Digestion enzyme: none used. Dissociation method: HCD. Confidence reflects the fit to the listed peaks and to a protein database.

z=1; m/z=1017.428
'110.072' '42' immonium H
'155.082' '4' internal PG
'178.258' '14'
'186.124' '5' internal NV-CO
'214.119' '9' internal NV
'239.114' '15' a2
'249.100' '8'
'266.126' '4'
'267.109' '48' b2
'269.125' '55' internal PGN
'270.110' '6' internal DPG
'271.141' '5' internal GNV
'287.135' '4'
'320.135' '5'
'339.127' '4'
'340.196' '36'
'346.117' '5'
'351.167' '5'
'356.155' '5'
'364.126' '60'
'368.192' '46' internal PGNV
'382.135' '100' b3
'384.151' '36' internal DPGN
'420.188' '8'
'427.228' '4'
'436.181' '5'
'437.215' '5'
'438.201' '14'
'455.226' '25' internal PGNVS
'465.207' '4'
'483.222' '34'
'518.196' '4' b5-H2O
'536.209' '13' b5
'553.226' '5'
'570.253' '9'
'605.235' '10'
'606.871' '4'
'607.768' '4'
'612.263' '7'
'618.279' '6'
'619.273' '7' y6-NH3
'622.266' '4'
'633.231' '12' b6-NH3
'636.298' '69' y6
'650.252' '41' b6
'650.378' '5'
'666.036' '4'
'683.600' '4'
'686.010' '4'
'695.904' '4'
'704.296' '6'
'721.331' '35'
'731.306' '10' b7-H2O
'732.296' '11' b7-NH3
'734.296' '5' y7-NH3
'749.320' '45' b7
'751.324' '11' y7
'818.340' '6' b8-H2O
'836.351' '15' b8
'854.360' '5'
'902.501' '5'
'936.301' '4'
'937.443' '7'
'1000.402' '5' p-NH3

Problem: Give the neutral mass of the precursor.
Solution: Neutral mass: 1016.421 Da; formula: (m/z − 1.00728) × 1.

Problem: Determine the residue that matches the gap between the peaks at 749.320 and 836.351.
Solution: Delta = 87.031; match: serine (S) (residue mass 87.032).

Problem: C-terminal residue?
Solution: Residue: tyrosine (Y).

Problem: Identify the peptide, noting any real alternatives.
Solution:
1) HEDPGNVSY | confident